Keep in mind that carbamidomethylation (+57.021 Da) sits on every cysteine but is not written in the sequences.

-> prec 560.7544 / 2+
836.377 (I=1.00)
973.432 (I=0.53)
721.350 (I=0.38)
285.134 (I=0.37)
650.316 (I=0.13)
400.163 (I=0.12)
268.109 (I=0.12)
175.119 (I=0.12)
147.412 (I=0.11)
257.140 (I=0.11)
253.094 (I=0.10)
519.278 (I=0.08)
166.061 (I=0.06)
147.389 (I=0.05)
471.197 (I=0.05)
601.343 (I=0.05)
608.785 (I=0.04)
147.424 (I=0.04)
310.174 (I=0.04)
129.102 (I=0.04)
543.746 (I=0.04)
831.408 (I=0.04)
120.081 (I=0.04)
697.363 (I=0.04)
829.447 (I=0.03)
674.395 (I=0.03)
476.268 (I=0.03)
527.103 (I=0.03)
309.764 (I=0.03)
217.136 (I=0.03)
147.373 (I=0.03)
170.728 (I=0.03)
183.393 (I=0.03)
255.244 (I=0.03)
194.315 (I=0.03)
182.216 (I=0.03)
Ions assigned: 175.119: y1 | 519.278: y5 | 650.316: y6 | 721.350: y7 | 836.377: y8 | 973.432: y9 | 285.134: b2 | 400.163: b3 | 471.197: b4 | 257.140: a2 | 253.094: HD internal | 120.081: immonium F
Call: FHDAMAAMAR
ID confidence: 99%
PTMs: none | Theoretical neutral mass: 1119.4954 Da | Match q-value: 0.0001 | Precursor neutral mass: 1119.494 Da | Order taken from the database: A6-A9

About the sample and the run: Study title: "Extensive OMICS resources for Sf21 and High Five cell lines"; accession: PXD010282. Species in the dataset: Spodoptera frugiperda and Trichoplusia ni. Conditions of this sample: strain: High Five; material: cells; extract: tryptic peptides, high pH reversed-phase prefractionated; method: MaxQuant Andromeda peak list, HCD FTMS. The digestion used trypsin. Fragment m/z values are singly charged equivalents where a charge could be assigned, and as recorded otherwise.